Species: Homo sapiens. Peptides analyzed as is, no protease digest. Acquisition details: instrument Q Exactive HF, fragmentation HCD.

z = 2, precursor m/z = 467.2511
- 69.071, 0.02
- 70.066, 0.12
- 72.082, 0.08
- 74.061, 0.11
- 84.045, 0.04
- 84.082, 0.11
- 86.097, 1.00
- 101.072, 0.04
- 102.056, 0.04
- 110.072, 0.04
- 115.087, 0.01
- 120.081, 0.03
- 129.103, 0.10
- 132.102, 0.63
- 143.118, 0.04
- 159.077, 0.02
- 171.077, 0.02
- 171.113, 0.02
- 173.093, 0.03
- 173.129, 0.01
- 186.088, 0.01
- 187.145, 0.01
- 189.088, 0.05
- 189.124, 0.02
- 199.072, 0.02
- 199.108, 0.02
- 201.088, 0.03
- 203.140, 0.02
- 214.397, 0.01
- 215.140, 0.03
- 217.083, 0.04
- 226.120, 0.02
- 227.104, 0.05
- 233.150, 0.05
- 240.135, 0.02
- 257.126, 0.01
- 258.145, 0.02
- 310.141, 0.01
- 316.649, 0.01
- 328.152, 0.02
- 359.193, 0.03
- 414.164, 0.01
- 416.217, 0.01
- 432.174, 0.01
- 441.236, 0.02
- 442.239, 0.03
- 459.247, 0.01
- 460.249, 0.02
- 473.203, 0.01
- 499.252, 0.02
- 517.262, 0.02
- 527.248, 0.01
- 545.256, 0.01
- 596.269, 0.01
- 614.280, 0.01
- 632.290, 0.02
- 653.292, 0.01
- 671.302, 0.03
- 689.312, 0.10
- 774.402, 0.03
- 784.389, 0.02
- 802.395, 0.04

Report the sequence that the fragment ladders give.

From precursor m/z 467.2511 and charge 2+, the neutral mass comes to 932.488 Da.

Beginning at a proton (1.007), read the b ions from the N-terminus:
b2 258.145: +257.138 = a gap, perhaps E + K, or R + T
b3 359.193: +101.048 = T
b4 416.217: +57.024 = G
b5 517.262: +101.045 = T
b6 632.290: +115.028 = D
b7 689.312: +57.022 = G
b8 802.395: +113.083 = L/I
Delta mass, final b ion to full peptide (MH+ minus water): 113.09 = L/I

Reading, N- to C-terminus: (257.138 Da)TGTDGLL (unresolved stretches are given as masses). Mass does not tell L from I, so L stands for either.

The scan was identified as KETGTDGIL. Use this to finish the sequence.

- KE: calculated 257.138, observed 257.138
The whole peptide comes to 932.481 Da, against 932.488 measured.

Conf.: 99%
Fragment assignments: T immonium 74.06, E-H2O immonium 84.05, K-NH3 immonium 84.08, L/I immonium 86.10, E immonium 102.06, y1 132.10, int GI-CO 143.12, int TG 159.08, int GI 171.11, int TD-CO 189.09, int TD-H2O 199.07, int TD 217.08, b2-H2O 240.14, b2 258.15, b6^2+ 316.65, b3 359.19, b4 416.22, b5-H2O 499.25, b5 517.26, b6-H2O 614.28, b6 632.29, b7-H2O 671.30, b7 689.31, a8 774.40, b8-H2O 784.39, b8 802.40